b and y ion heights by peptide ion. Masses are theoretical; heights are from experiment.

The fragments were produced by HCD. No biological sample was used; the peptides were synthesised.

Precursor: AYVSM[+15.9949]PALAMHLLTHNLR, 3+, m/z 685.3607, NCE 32
<peaks>
175.119: 23 (y1)
235.108: 53 (b2)
288.203: 8 (y2)
539.305: 11 (y4)
603.332: 10 (y10^2)
640.353: 18 (y5)
651.323: 7 (b12^2)
659.874: 10 (y11^2)
743.919: 100 (y13^2)
753.437: 21 (y6)
817.437: 12 (y14^2)
860.953: 27 (y15^2)
866.521: 13 (y7)
910.487: 15 (y16^2)
1003.580: 23 (y8)
1134.620: 12 (y9)
1205.657: 15 (y10)
1486.831: 9 (y13)
</peaks>

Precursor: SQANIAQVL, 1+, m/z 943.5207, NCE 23
<peaks>
132.102: 1 (y1)
216.098: 1 (b2)
287.135: 2 (b3)
359.229: 5 (y3)
401.178: 11 (b4)
430.266: 4 (y4)
514.262: 44 (b5)
543.350: 4 (y5)
585.299: 28 (b6)
657.393: 3 (y6)
713.358: 38 (b7)
728.430: 4 (y7)
812.426: 100 (b8)
</peaks>

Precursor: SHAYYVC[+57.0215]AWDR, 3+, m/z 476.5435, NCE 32
<peaks>
175.119: 44 (y1)
225.098: 27 (b2)
230.103: 6 (b4^2)
238.616: 2 (y3^2)
290.146: 18 (y2)
296.135: 41 (b3)
311.635: 1 (b5^2)
354.150: 9 (y5^2)
361.169: 1 (b6^2)
403.684: 1 (y6^2)
441.184: 3 (b7^2)
459.199: 58 (b4)
476.225: 100 (y3)
547.262: 78 (y4)
622.262: 67 (b5)
707.293: 82 (y5)
721.330: 20 (b6)
806.361: 4 (y6)
881.361: 2 (b7)
952.398: 1 (b8)
</peaks>

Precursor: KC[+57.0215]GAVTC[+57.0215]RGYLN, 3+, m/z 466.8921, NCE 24
<peaks>
133.061: 58 (y1)
246.145: 6 (y2)
309.157: 2 (b6^2)
417.191: 5 (b4)
442.208: 2 (y7^2)
495.734: 3 (b9^2)
516.260: 6 (b5)
577.266: 44 (b10^2)
633.808: 100 (b11^2)
782.361: 3 (y6)
883.409: 2 (y7)
</peaks>

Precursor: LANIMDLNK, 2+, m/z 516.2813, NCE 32
<peaks>
147.113: 22 (y1)
185.128: 70 (b2)
245.137: 2 (y4^2)
261.156: 30 (y2)
299.171: 50 (b3)
374.240: 27 (y3)
412.255: 4 (b4)
459.739: 3 (y8^2)
489.267: 38 (y4)
620.307: 100 (y5)
658.323: 6 (b6)
733.391: 39 (y6)
847.434: 85 (y7)
918.471: 53 (y8)
</peaks>

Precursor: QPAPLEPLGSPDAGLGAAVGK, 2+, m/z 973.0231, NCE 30
<peaks>
147.113: 8 (y1)
204.134: 34 (y2)
226.119: 15 (b2)
297.156: 35 (b3)
303.203: 19 (y3)
374.240: 16 (y4)
445.277: 5 (y5)
502.298: 18 (y6)
507.293: 2 (b5)
615.382: 4 (y7)
636.335: 15 (b6)
655.359: 17 (y15^2)
672.404: 11 (y8)
743.441: 19 (y9)
824.949: 17 (y18^2)
846.472: 3 (b8)
860.467: 6 (y19^2)
908.994: 4 (y20^2)
955.521: 48 (y11)
990.525: 6 (b10)
1042.553: 13 (y12)
1099.574: 31 (y13)
1212.658: 6 (y14)
1309.711: 100 (y15)
1330.664: 3 (b14)
1438.754: 11 (y16)
1648.891: 12 (y18)
1719.928: 3 (y19)
</peaks>

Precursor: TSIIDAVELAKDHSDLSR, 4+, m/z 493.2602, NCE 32
<peaks>
175.119: 7 (y1)
189.087: 31 (b2)
262.151: 3 (y2)
302.171: 5 (b3)
343.509: 1 (y9^3)
357.680: 5 (y6^2)
375.235: 20 (y3)
381.204: 3 (y10^3)
415.194: 13 (y7^2)
415.255: 1 (b4)
424.218: 2 (y11^3)
457.241: 6 (y12^3)
479.241: 16 (y8^2)
480.920: 6 (y13^3)
490.262: 7 (y4)
494.260: 1 (b14^3)
514.760: 35 (y9^2)
519.262: 14 (y14^3)
530.282: 2 (b5)
556.957: 16 (y15^3)
571.302: 43 (y10^2)
577.294: 18 (y5)
594.651: 3 (y16^3)
599.307: 3 (b17^3)
601.319: 2 (b6)
623.662: 1 (y17^3)
635.823: 69 (y11^2)
685.357: 34 (y12^2)
700.388: 1 (b7)
714.353: 24 (y6)
720.876: 43 (y13^2)
778.389: 100 (y14^2)
829.380: 26 (y7)
834.931: 35 (y15^2)
957.475: 14 (y8)
1028.512: 13 (y9)
1141.596: 5 (y10)
1270.639: 4 (y11)
</peaks>

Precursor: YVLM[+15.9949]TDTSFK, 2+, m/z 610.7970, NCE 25
<peaks>
147.113: 3 (y1)
263.139: 59 (b2)
294.181: 2 (y2)
376.223: 9 (b3)
381.213: 3 (y3)
423.189: 3 (y7^2)
479.731: 76 (y8^2)
482.261: 6 (y4)
523.258: 6 (b4)
529.265: 7 (y9^2)
597.288: 6 (y5)
624.306: 1 (b5)
698.336: 27 (y6)
739.333: 1 (b6)
840.381: 1 (b7)
845.371: 35 (y7)
958.455: 100 (y8)
1057.523: 7 (y9)
1074.481: 1 (b9)
</peaks>

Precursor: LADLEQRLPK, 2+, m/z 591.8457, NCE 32
<peaks>
147.113: 13 (y1)
185.128: 53 (b2)
244.166: 96 (y2)
300.155: 98 (b3)
321.208: 3 (y5^2)
357.250: 8 (y3)
385.730: 6 (y6^2)
413.239: 7 (b4)
413.725: 16 (b7^2)
442.272: 62 (y7^2)
470.267: 4 (b8^2)
499.785: 75 (y8^2)
513.351: 20 (y4)
518.793: 1 (b9^2)
535.304: 89 (y9^2)
542.282: 6 (b5)
641.409: 68 (y5)
670.341: 1 (b6)
770.452: 82 (y6)
826.442: 52 (b7)
883.536: 45 (y7)
939.526: 57 (b8)
998.563: 100 (y8)
1069.600: 38 (y9)
</peaks>

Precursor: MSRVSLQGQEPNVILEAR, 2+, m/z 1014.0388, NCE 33
<peaks>
175.119: 100 (y1)
246.156: 94 (y2)
375.181: 32 (b3)
488.283: 20 (y4)
558.777: 9 (b10^2)
601.367: 18 (y5)
664.325: 16 (b12^2)
713.859: 25 (b13^2)
802.424: 21 (b7)
859.445: 11 (b8)
905.003: 12 (y16^2)
911.531: 94 (y8)
987.504: 24 (b9)
1040.573: 21 (y9)
1116.547: 71 (b10)
1225.654: 43 (y11)
1327.642: 12 (b12)
1353.712: 25 (y12)
1426.711: 28 (b13)
1466.796: 15 (y13)
1539.795: 16 (b14)
1553.828: 17 (y14)
1652.879: 27 (b15)
1652.897: 27 (y15)
1781.921: 38 (b16)
1852.959: 16 (b17)
</peaks>

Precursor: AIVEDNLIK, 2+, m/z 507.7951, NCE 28
<peaks>
147.113: 16 (y1)
185.128: 45 (b2)
244.166: 6 (y4^2)
260.197: 4 (y2)
284.197: 7 (b3)
415.735: 28 (y7^2)
472.277: 3 (y8^2)
602.351: 11 (y5)
731.393: 38 (y6)
830.462: 100 (y7)
</peaks>

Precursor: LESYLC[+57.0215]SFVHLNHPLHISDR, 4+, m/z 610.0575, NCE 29
<peaks>
175.119: 14 (y1)
243.134: 72 (b2)
290.146: 1 (y2)
314.164: 9 (y5^2)
330.166: 11 (b3)
377.178: 4 (y3)
419.233: 22 (y7^2)
446.906: 3 (y11^3)
479.928: 1 (y12^3)
487.762: 5 (y8^2)
490.262: 8 (y4)
493.229: 3 (b4)
528.951: 2 (y13^3)
544.783: 7 (y9^2)
557.962: 6 (y14^3)
601.325: 18 (y10^2)
606.313: 11 (b5)
611.306: 51 (y15^3)
627.321: 13 (y5)
649.000: 55 (y16^3)
669.855: 26 (y11^2)
703.355: 25 (y17^3)
719.389: 14 (y12^2)
732.353: 100 (b12^2)
732.365: 100 (y18^3)
740.405: 3 (y6)
775.380: 13 (y19^3)
792.923: 12 (y13^2)
836.439: 36 (y14^2)
837.458: 31 (y7)
916.455: 40 (y15^2)
972.997: 20 (y16^2)
974.480: 8 (b16^2)
974.517: 8 (y8)
1088.560: 3 (y9)
</peaks>